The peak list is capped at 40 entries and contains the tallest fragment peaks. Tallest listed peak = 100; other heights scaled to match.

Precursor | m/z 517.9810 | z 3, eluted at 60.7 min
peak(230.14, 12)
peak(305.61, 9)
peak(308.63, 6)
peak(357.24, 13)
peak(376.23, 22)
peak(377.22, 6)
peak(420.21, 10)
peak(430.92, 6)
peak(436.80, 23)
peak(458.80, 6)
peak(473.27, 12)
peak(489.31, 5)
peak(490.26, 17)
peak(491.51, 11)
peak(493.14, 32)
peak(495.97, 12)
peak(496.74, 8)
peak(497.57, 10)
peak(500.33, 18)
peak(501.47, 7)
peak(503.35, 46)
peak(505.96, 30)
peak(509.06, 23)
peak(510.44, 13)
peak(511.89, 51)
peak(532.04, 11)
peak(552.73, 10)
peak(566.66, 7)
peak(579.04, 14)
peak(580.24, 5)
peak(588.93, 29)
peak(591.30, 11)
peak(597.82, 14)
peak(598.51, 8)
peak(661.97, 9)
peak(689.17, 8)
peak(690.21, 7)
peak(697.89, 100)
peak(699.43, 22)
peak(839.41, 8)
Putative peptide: [TMT6plex]-VIRDFTTNK[TMT6plex] - 99%
Modified residues: a TMT 6/10/11-plex tag on the N-terminus and a TMT 6/10/11-plex tag on K9; Elemental formula: C64[13C]8H120N16[15N]2O19; Mass error: +1.6 ppm; Matched intensity: 30%; Bond coverage: 6 of 8; Protein match: ELAV-like protein 3 (ELAVL3, Q14576); Taxon: Homo sapiens
Labelled peaks:
357.24,b4 2+
376.23,y1
377.22,y1 isotope
420.21,y5 2+
430.92,b5 2+
473.27,y2-NH3
490.26,y2
511.89,precursor-H2O 3+
532.04,b7 2+
588.93,b8 2+
591.30,y3
598.51,b3
839.41,y5

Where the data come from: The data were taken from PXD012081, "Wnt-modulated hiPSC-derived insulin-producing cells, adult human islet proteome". Species: Homo sapiens. Sample conditions: run type: fraction series; material: hiPSC-derived pancreatic endocrine cells and adult pancreatic islets (mixed in TMT pool); extract: basic pH reversed-phase peptide fraction. Cleavage enzyme: trypsin. Acquisition details: instrument Orbitrap Fusion, fragmentation CID. Fragment masses are of low resolution, good to about 0.5 m/z.